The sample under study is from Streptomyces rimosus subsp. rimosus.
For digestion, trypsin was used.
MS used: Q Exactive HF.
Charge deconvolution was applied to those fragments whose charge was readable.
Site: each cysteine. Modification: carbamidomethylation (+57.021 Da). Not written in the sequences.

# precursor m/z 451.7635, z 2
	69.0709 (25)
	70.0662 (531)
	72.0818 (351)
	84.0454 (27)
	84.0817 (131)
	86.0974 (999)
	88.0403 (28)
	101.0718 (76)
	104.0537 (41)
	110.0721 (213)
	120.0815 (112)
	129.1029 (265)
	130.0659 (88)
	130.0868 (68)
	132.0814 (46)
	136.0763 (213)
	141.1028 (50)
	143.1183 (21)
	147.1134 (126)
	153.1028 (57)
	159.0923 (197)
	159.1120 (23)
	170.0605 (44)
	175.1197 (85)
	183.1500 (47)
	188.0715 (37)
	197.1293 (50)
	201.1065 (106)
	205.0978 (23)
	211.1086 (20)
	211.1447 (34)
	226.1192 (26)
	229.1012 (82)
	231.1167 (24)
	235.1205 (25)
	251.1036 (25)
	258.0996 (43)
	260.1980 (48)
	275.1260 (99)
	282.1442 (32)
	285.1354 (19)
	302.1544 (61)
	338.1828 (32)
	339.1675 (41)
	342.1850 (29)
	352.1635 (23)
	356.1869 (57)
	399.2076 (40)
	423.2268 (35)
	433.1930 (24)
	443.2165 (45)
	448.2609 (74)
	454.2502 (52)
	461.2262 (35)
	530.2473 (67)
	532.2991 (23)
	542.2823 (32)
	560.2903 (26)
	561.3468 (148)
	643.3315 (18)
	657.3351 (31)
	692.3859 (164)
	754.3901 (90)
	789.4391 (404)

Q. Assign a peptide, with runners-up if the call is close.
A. IPMLGMIK
Probability correct: 99%

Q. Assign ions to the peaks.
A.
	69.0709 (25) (none)
	70.0662 (531) (P immonium)
	72.0818 (351) (none)
	84.0454 (27) (none)
	84.0817 (131) (K-17 immonium)
	86.0974 (999) (L/I immonium)
	88.0403 (28) (none)
	101.0718 (76) (none)
	104.0537 (41) (M immonium)
	110.0721 (213) (none)
	120.0815 (112) (none)
	129.1029 (265) (y1-18)
	130.0659 (88) (none)
	130.0868 (68) (y1-17)
	132.0814 (46) (none)
	136.0763 (213) (none)
	141.1028 (50) (none)
	143.1183 (21) (none)
	147.1134 (126) (y1)
	153.1028 (57) (none)
	159.0923 (197) (none)
	159.1120 (23) (none)
	170.0605 (44) (none)
	175.1197 (85) (none)
	183.1500 (47) (a2)
	188.0715 (37) (none)
	197.1293 (50) (none)
	201.1065 (106) (PM-28 internal)
	205.0978 (23) (none)
	211.1086 (20) (none)
	211.1447 (34) (b2)
	226.1192 (26) (none)
	229.1012 (82) (PM internal)
	231.1167 (24) (none)
	235.1205 (25) (none)
	251.1036 (25) (none)
	258.0996 (43) (none)
	260.1980 (48) (y2)
	275.1260 (99) (none)
	282.1442 (32) (none)
	285.1354 (19) (none)
	302.1544 (61) (MLG internal)
	338.1828 (32) (y6-17^2)
	339.1675 (41) (none)
	342.1850 (29) (b3)
	352.1635 (23) (none)
	356.1869 (57) (none)
	399.2076 (40) (PMLG internal)
	423.2268 (35) (none)
	433.1930 (24) (MLGM internal)
	443.2165 (45) (none)
	448.2609 (74) (y4)
	454.2502 (52) (none)
	461.2262 (35) (none)
	530.2473 (67) (PMLGM internal)
	532.2991 (23) (none)
	542.2823 (32) (none)
	560.2903 (26) (none)
	561.3468 (148) (y5)
	643.3315 (18) (b6)
	657.3351 (31) (none)
	692.3859 (164) (y6)
	754.3901 (90) (none)
	789.4391 (404) (y7)

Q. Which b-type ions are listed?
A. b2, b3 and b6.